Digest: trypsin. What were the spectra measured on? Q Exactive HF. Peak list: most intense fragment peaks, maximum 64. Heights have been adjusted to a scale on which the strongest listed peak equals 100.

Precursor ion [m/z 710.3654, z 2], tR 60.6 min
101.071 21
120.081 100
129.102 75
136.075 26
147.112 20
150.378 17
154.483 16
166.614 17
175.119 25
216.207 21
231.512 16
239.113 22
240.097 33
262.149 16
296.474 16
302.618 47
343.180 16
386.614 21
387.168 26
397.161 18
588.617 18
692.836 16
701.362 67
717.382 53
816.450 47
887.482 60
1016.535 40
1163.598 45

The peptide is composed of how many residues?
Peptide length = 12 residues.

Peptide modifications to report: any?
No, nothing to report.

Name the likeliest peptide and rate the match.
QQFEAVNDLLSR - near certain

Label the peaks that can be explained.
ion	m/z
a1	101.071
imm F	120.081
y1	175.119
b2-18	239.113
b2-17	240.097
y2	262.149
b3-17	387.168
parent-18^2	701.362
y6	717.382
y7	816.450
y8	887.482
y9	1016.535
y10	1163.598